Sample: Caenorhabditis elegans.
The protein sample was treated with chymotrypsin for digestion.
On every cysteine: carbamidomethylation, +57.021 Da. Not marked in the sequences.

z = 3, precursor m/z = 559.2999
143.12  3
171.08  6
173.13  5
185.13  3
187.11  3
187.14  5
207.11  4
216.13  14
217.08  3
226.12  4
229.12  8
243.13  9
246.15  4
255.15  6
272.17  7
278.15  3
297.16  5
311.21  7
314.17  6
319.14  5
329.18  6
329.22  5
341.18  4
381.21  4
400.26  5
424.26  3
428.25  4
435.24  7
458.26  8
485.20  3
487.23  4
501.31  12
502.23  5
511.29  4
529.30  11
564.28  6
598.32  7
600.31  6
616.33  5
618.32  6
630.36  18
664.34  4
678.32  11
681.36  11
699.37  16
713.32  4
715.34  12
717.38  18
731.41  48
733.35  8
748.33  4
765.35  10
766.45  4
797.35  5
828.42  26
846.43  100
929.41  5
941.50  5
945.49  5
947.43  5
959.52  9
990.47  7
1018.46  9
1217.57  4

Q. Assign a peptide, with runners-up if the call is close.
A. SKLEASTIDTERVNL (prob. 99%)

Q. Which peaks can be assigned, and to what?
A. [(216.13, "b_2"), (217.08, "int. DT"), (229.12, "y_2-NH3"), (243.13, "int. LE"), (246.15, "y_2"), (311.21, "b_3-H2O"), (314.17, "int. LEA"), (329.22, "b_3"), (458.26, "b_4"), (501.31, "y_4"), (502.23, "int. DTER"), (511.29, "b_5-H2O"), (529.30, "b_5"), (598.32, "b_6-H2O"), (616.33, "b_6"), (630.36, "y_5"), (699.37, "b_7-H2O"), (717.38, "b_7"), (731.41, "y_6"), (828.42, "y_7-H2O"), (846.43, "y_7"), (941.50, "y_8-H2O"), (945.49, "b_9"), (959.52, "y_8")]